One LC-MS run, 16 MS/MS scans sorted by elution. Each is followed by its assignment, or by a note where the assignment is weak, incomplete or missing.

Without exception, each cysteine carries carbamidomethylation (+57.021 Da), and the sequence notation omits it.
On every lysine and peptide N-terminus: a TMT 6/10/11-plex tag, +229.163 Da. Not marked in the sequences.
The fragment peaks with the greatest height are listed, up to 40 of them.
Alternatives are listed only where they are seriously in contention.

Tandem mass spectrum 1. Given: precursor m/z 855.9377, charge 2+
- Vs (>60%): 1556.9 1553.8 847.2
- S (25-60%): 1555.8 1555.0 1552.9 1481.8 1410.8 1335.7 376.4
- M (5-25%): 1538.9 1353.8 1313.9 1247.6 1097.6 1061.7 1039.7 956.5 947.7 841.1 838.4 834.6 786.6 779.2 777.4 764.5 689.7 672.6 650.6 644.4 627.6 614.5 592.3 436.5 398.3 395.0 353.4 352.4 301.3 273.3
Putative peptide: AYGENIGYSEK and a sodium ion in place of a proton (+21.982 Da), position not fixed by the fragments (90%)
Matched peaks: 273.3 -> a1; 301.3 -> b1; 376.4 -> y1; 436.5 -> a2; 614.5 -> y3; 650.6 -> b4; 764.5 -> b5; 777.4 -> y4; 834.6 -> y5; 847.2 -> prec-18^2+; 947.7 -> y6; 1061.7 -> y7; 1097.6 -> b8; 1247.6 -> y9; 1335.7 -> b10; 1410.8 -> y10

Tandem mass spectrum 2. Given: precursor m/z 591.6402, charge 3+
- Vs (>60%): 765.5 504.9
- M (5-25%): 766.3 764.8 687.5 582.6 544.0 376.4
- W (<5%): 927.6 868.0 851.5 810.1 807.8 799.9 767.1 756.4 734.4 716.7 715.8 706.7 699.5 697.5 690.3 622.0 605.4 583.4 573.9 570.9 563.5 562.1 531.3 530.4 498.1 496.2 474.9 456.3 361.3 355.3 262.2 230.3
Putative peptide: IGYSDPSDVPDK + a sodium ion in place of a proton (+21.982 Da) (site open) (90%)
Matched peaks: 376.4 -> y1; 456.3 -> y6^2+; 504.9 -> y7^2+; 544.0 -> b8^2+; 687.5 -> y4 or y10^2+; 715.8 -> y11^2+; 765.5 -> b5; 766.3 -> b5 iso1

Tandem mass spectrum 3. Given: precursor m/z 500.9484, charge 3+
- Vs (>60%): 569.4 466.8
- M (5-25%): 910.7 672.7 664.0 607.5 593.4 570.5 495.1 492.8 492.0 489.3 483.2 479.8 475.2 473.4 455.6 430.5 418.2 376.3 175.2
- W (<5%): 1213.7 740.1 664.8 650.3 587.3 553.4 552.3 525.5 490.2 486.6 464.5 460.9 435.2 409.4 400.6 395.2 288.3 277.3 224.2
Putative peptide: VSHIEDPALIR plus a sodium ion in place of a proton (+21.982 Da), site not determined (90%)
Matched peaks: 175.2 -> y1; 277.3 -> b3^2+; 288.3 -> y2; 418.2 -> y7^2+; 466.8 -> b6^2+; 495.1 -> prec-18^3+; 552.3 -> y5-17; 553.4 -> b3; 569.4 -> y5; 570.5 -> y5 iso1; 607.5 -> b9^2+; 664.0 -> b10^2+; 1213.7 -> b9

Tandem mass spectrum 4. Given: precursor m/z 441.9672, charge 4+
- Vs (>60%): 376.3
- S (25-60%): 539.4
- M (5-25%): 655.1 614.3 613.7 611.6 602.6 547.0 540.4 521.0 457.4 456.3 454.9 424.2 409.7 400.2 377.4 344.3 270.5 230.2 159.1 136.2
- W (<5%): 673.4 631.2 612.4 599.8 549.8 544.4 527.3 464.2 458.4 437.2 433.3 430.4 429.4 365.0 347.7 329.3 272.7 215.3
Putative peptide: NISEAEEWYK, carrying a calcium ion in place of two protons (+37.947 Da) at an undetermined site (90%)
Matched peaks: 136.2 -> imm Y; 159.1 -> imm W; 270.5 -> y2^2+; 344.3 -> b1; 376.3 -> y1; 377.4 -> y1 iso1; 429.4 -> a2; 457.4 -> b2; 458.4 -> b2 iso1; 521.0 -> b7^2+; 527.3 -> b3-17; 539.4 -> y2; 540.4 -> y2 iso1; 544.4 -> b3; 547.0 -> y6^2+; 611.6 -> y7^2+; 613.7 -> b8^2+; 655.1 -> y8^2+; 673.4 -> b4

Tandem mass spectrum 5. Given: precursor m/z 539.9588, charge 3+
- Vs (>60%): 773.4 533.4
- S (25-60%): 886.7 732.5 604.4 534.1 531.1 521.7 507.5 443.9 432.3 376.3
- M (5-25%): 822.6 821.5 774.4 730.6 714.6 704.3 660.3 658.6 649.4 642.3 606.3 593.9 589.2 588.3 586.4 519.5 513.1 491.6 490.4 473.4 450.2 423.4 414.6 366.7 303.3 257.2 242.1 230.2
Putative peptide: LN(deam)DSILQATEQR (95%)
Modified residues: deamidation on N2 | Elemental formula: C65[13C]4H117N18[15N]O25 | Bond coverage: 7 of 11 | Order taken from the database: L1-S4, Q11-R12
Matched peaks: 303.3 -> y2; 366.7 -> y6^2+; 423.4 -> y7^2+; 432.3 -> y3; 443.9 -> b6^2+; 533.4 -> y4; 534.1 -> prec-18^3+; 586.4 -> y5-18; 593.9 -> b9^2+; 604.4 -> y5; 649.4 -> b10-18^2+; 658.6 -> b10^2+; 660.3 -> b4; 732.5 -> y6; 773.4 -> b5; 774.4 -> b5 iso1; 886.7 -> b6

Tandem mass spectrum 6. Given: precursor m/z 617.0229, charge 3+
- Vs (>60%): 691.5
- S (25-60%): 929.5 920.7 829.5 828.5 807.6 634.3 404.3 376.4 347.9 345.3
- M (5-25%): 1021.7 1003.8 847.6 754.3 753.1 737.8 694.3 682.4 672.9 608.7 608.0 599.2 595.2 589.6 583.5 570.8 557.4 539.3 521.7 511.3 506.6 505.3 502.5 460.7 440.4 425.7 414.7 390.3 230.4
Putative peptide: N(deam)LVHIITHGEEK (98%)
Modified residues: deamidation on N1 | Elemental formula: C77[13C]8H139N19[15N]2O24 | Bond coverage: 10 of 11 | Order taken from the database: L2-V3
Matched peaks: 345.3 -> b1; 347.9 -> b4^2+; 376.4 -> y1; 404.3 -> b5^2+; 502.5 -> b7-18^2+ or y11^3+; 505.3 -> y2; 511.3 -> b7^2+; 521.7 -> y7^2+; 557.4 -> b3; 608.7 -> b9^2+; 634.3 -> y3; 672.9 -> b10^2+; 691.5 -> y4; 694.3 -> b4; 737.8 -> b11^2+; 753.1 -> y11^2+; 807.6 -> b5; 828.5 -> y5; 920.7 -> b6; 929.5 -> y6; 1021.7 -> b7

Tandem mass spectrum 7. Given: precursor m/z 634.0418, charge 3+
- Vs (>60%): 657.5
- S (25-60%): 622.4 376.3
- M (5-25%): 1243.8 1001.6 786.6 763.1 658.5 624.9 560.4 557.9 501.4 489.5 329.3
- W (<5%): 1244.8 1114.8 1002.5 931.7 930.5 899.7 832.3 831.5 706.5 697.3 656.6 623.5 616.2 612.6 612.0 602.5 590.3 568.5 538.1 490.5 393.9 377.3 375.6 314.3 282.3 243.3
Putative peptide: GDVTTQVALQ(deam)PALK (99%)
Modified residues: deamidation on Q10 | Elemental formula: C79[13C]8H148N18[15N]2O26 | Bond coverage: 10 of 13 | Order taken from the database: G1-V3, T5-Q6
Matched peaks: 329.3 -> y4^2+; 376.3 -> y1; 377.3 -> y1 iso1; 393.9 -> y5^2+; 489.5 -> y2; 490.5 -> y2 iso1; 501.4 -> b3; 557.9 -> b9^2+; 560.4 -> y3; 602.5 -> b4; 622.4 -> b10^2+; 657.5 -> y4; 658.5 -> y4 iso1; 706.5 -> b12^2+; 763.1 -> b13^2+; 786.6 -> y5; 831.5 -> b6; 899.7 -> y6; 930.5 -> b7; 1001.6 -> b8; 1002.5 -> b8 iso1; 1114.8 -> b9; 1243.8 -> b10; 1244.8 -> b10 iso1

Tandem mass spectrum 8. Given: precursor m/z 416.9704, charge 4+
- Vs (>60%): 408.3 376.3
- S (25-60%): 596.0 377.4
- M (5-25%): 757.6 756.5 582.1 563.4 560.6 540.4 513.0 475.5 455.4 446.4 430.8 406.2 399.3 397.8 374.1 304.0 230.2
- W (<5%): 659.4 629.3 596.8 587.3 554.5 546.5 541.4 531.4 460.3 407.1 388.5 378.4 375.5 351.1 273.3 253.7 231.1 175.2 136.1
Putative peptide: FYTDPVEAVK + a calcium ion in place of two protons (+37.947 Da) (site open) (90%)
Matched peaks: 136.1 -> imm Y; 376.3 -> y1; 455.4 -> y6^2+; 475.5 -> y2; 513.0 -> y7^2+; 540.4 -> b2; 546.5 -> y3; 560.6 -> b7^2+; 563.4 -> y8^2+; 596.0 -> b8^2+; 756.5 -> b4; 757.6 -> b4 iso1

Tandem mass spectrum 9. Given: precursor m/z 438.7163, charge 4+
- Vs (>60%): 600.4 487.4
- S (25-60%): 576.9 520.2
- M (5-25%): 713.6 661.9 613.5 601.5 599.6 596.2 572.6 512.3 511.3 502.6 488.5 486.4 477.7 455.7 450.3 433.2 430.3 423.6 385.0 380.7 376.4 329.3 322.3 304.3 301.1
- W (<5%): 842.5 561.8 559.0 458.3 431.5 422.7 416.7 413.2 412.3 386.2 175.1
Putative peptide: VTGLIEGSDYQFR, carrying a calcium ion in place of two protons (+37.947 Da) at an undetermined site (90%)
Matched peaks: 175.1 -> y1; 304.3 -> y2-18; 322.3 -> y2; 329.3 -> b1; 412.3 -> b2-18; 430.3 -> b2; 433.2 -> y3-17; 450.3 -> y3; 455.7 -> y7^2+; 487.4 -> b3; 488.5 -> b3 iso1; 511.3 -> y8-18^2+; 520.2 -> y8^2+; 576.9 -> y9^2+; 600.4 -> b4; 601.5 -> b4 iso1; 613.5 -> y4; 661.9 -> y11^2+; 713.6 -> b5; 842.5 -> b6

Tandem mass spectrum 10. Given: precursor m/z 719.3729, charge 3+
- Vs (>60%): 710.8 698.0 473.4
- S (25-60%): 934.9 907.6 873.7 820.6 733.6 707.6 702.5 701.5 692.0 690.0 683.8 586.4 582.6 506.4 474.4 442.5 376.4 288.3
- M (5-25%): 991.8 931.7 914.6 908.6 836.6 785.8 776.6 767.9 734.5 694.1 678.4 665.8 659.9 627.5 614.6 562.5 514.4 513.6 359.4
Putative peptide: IAVTGDSGNGM(ox)SSFINALR picked at isotope +1 (95%)
Modified residues: oxidation on M11 | Elemental formula: C88[13C]4H152N25[15N]O31S | Bond coverage: 10 of 18 | Order taken from the database: I1-V3, G5-S7, G8-M11, L18-R19
Matched peaks: 288.3 -> y2; 359.4 -> y3; 473.4 -> y4; 474.4 -> y4 iso1; 513.6 -> b3; 586.4 -> y5; 614.6 -> b4; 733.6 -> y6; 734.5 -> y6 iso1; 776.6 -> b14-18^2+; 785.8 -> b14^2+; 820.6 -> y7; 873.7 -> b7; 907.6 -> y8; 908.6 -> y8 iso1; 934.9 -> b17^2+

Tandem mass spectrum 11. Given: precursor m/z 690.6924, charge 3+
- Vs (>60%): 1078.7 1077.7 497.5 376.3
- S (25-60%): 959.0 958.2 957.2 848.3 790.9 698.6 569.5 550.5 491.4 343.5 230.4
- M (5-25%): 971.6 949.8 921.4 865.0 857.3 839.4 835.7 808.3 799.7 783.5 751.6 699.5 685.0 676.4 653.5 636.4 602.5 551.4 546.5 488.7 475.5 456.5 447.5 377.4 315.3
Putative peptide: LLLEYTDTSYEDK, carrying a sodium ion in place of a proton (+21.982 Da) at an undetermined site (90%)
Matched peaks: 315.3 -> a1; 343.5 -> b1; 376.3 -> y1; 377.4 -> y1 iso1; 456.5 -> b2; 491.4 -> y2; 550.5 -> b7^2+; 569.5 -> b3; 602.5 -> y3-18; 685.0 -> prec-18^3+; 698.6 -> b4; 751.6 -> y10^2+; 783.5 -> y4; 790.9 -> b11^2+; 808.3 -> y11^2+; 848.3 -> b12^2+; 971.6 -> y6

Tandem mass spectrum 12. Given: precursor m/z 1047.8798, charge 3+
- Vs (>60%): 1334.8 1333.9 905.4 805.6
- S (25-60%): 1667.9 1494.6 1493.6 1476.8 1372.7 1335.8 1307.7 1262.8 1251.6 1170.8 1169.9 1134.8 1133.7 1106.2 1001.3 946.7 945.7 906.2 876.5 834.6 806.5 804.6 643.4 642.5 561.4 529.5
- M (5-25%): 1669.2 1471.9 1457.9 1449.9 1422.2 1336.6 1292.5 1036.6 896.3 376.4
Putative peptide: AVEIYASVAQLTPVDSEALENEANK plus a sodium ion in place of a proton (+21.982 Da), site not determined (40%)
Matched peaks: 376.4 -> y1; 529.5 -> b3; 561.4 -> y3; 642.5 -> b4; 804.6 -> y5; 805.6 -> b5; 806.5 -> b5 iso1; 876.5 -> b6; 896.3 -> b15-18^2+; 905.4 -> b15^2+; 1133.7 -> b9 or y19^2+; 1169.9 -> b20^2+; 1333.9 -> y10; 1457.9 -> b12-18

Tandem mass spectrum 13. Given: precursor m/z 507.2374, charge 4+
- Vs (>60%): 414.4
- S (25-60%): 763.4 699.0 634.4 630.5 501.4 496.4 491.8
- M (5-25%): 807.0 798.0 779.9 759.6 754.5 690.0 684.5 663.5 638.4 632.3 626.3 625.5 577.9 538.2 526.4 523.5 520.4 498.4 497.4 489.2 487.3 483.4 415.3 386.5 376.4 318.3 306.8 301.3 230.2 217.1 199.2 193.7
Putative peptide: AISEELDHALNDMTSI, carrying a calcium ion in place of two protons (+37.947 Da) at an undetermined site (40%)
Matched peaks: 301.3 -> b1; 386.5 -> a2; 414.4 -> b2; 415.3 -> b2 iso1; 483.4 -> b3-18; 501.4 -> b3; 520.4 -> y9^2+; 577.9 -> y10^2+; 625.5 -> y11-18^2+; 630.5 -> b4; 634.4 -> y11^2+; 690.0 -> y12-18^2+; 699.0 -> y12^2+; 754.5 -> y13-18^2+; 759.6 -> b5; 763.4 -> y13^2+; 798.0 -> y14-18^2+; 807.0 -> y14^2+

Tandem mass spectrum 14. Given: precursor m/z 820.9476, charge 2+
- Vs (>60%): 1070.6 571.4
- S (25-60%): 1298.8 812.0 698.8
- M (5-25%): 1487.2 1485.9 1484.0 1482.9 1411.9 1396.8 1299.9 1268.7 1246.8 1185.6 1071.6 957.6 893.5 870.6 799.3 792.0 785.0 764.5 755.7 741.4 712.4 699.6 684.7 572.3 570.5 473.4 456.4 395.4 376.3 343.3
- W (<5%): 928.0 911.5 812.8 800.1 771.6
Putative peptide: LLDISASSTEQIL + a sodium ion in place of a proton (+21.982 Da) (site open) (90%)
Matched peaks: 343.3 -> b1; 456.4 -> b2; 571.4 -> b3; 572.3 -> b3 iso1; 684.7 -> b4; 712.4 -> y6; 771.6 -> b5; 799.3 -> y7; 812.0 -> prec-18^2+; 870.6 -> y8; 911.5 -> b7-18; 957.6 -> y9; 1070.6 -> y10; 1071.6 -> y10 iso1; 1185.6 -> y11; 1268.7 -> b10; 1298.8 -> y12; 1299.9 -> y12 iso1; 1396.8 -> b11

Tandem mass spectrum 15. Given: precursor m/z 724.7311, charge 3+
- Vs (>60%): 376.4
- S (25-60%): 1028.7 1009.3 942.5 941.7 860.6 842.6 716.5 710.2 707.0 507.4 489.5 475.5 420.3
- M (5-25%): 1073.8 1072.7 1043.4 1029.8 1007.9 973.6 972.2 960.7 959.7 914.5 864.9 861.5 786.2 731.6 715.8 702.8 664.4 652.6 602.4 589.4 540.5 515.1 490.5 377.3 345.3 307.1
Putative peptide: DVTFSPATIEEELIK + a sodium ion in place of a proton (+21.982 Da) (site open) (90%)
Matched peaks: 345.3 -> b1; 376.4 -> y1; 377.3 -> y1 iso1; 489.5 -> y2; 490.5 -> y2 iso1; 602.4 -> y3; 731.6 -> y4; 786.2 -> b12^2+; 842.6 -> b13^2+ or y5-18; 860.6 -> y5; 861.5 -> y5 iso1; 864.9 -> y13^2+; 914.5 -> y14^2+

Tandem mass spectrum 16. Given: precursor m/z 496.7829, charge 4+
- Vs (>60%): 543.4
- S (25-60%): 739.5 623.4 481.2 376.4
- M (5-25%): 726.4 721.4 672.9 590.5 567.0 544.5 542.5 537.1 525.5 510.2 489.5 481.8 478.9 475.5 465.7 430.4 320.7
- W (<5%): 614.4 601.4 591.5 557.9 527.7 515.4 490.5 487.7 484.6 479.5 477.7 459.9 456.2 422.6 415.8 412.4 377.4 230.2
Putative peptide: ISLPVILM(ox)DETLK and a calcium ion in place of two protons (+37.947 Da), position not fixed by the fragments (90%)
Matched peaks: 320.7 -> b4^2+; 376.4 -> y1; 377.4 -> y1 iso1; 412.4 -> b2-18; 430.4 -> b2; 489.5 -> y2; 490.5 -> y2 iso1; 510.2 -> y6^2+; 515.4 -> a3; 525.5 -> b3-18; 543.4 -> b3; 544.5 -> b3 iso1; 567.0 -> y7^2+; 590.5 -> y3; 591.5 -> y3 iso1; 623.4 -> y8^2+; 672.9 -> y9^2+; 739.5 -> b5

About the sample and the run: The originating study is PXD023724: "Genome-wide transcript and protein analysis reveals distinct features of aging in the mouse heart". Sample: Mus musculus. Recorded for this sample: strain: Diversity Outbred; material: heart; mixed in run: 10 mice of ages 6, 12 and 18 months, both sexes. Protease used: trypsin. Mass spectrometer: Orbitrap Fusion. Fragmentation method: CID. MS2 resolution: low (0.5 m/z tolerance).